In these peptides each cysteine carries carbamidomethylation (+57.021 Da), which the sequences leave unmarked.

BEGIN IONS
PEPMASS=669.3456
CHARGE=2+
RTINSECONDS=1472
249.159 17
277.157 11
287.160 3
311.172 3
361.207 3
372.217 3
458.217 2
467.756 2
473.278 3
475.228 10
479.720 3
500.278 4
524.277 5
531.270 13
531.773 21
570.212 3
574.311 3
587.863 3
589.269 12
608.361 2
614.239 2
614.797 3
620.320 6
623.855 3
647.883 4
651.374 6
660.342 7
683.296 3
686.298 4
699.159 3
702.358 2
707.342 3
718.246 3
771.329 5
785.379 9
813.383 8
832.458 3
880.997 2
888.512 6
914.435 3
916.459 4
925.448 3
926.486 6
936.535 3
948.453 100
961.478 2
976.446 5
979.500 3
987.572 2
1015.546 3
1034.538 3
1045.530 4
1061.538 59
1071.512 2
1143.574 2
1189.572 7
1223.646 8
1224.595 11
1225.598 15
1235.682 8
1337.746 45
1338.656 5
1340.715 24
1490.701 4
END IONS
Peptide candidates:
- IYLYT(-h2o)LNDNAR - 90%
Modifications: dehydration on T5
Molecular formula: C61H92N16O18
Theoretical neutral mass: 1336.6775 Da
Mass error: -0.7 ppm
Share of listed intensity explained: 51%
Source protein: Fibronectin (FN1, P02751)
Residues: 1972-1982
Observed mass: 1336.677 Da
Order taken from the database: D8-R11
What each peak is:
ion	m/z
a2	249.16
b2	277.16
int. T(-h2o)LN	311.17
int. LYT(-h2o)L	473.28
y4	475.23
y9 2+	531.27
y5	589.27
precursor-H2O 2+	660.34
y6	702.36
y7	785.38
y8	948.45
b8-NH3	961.48
y9	1061.54
y10	1224.60
y10 M+1	1225.60

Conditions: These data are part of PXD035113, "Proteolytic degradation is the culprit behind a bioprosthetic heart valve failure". Source organism: Homo sapiens. Cleaved with trypsin. Instrument | maXis.